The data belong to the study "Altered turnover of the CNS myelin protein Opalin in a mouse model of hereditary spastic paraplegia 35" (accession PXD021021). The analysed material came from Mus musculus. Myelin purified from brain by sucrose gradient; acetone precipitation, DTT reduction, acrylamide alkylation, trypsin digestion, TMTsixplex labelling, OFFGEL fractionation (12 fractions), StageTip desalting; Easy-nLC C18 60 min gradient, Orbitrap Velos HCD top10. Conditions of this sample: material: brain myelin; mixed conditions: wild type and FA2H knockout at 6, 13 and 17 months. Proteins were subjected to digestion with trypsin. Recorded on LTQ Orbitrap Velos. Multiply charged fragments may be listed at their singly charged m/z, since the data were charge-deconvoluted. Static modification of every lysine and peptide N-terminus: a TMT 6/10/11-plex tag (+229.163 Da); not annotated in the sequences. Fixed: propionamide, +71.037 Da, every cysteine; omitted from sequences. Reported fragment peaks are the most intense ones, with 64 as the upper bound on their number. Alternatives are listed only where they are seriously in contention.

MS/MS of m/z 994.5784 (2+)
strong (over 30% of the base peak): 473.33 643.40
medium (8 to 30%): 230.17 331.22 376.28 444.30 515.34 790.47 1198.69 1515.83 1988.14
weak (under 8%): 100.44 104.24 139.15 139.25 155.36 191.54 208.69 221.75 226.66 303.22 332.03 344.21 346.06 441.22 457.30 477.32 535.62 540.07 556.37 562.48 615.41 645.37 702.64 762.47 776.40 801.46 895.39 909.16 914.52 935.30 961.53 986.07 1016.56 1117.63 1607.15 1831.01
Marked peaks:
230.17	intact tag
303.22	a1
331.22	b1
376.28	y1
444.30	b2
473.33	y2
515.34	b3
643.40	b4
645.37	y4
762.47	a5
790.47	b5
986.07	p-NH3 2+
1016.56	b7
1117.63	b8
1198.69	y9
1515.83	b12
Rank 1: TLAQFPETLLGDPK 99%
PTMs: only the fixed ones
Molecular formula: C86[13C]8H152N18[15N]2O26
Calculated mass: 1987.1396 Da
Precursor error: +1.3 ppm
Intensity explained: 73%
Bond coverage: 10 of 13
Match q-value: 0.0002
Observed mass: 1987.142 Da